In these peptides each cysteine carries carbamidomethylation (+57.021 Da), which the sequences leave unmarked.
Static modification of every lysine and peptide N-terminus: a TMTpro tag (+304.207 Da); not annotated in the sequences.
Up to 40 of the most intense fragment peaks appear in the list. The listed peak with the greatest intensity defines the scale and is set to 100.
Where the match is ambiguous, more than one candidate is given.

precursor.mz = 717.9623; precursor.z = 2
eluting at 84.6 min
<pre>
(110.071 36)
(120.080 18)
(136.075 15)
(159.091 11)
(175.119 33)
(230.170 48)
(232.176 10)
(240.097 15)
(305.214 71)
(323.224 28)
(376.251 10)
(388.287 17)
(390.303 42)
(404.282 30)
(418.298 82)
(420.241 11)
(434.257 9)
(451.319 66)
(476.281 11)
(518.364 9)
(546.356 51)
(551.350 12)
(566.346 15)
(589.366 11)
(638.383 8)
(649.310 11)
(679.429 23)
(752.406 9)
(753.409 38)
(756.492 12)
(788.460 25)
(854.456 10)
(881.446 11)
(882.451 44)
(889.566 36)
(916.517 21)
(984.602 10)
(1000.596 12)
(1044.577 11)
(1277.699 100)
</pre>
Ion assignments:
whole tag	305.214
a1	390.303
b1	418.298
y1	451.319
a2	518.364
b2	546.356
y2	566.346
y3	679.429
b4	756.492
y5	889.566
b6	984.602
y6-NH3	1000.596
Suggested sequence: IQPILDK
Probability correct: 99%
Modified residues: only the fixed ones
Chemical formula: C54[13C]14H117N11[15N]4O17
Mass error: -0.2 ppm
Explained intensity: 41%
Bonds covered: 5 of 6
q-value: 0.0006
From protein: RAD50-interacting protein 1 (Rint1, Q8BZ36)
Position in protein: 355-361
Taxon: Mus musculus
Order not fixed by the main ion series: P3-I4

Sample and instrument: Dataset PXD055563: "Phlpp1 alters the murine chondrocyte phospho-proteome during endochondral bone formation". The biological material was derived from Mus musculus. The sample: material: chondrocytes; extract: total protein (unenriched); fraction: 01. Peptides were generated by digestion with trypsin. What were the spectra measured on? Orbitrap Fusion Lumos.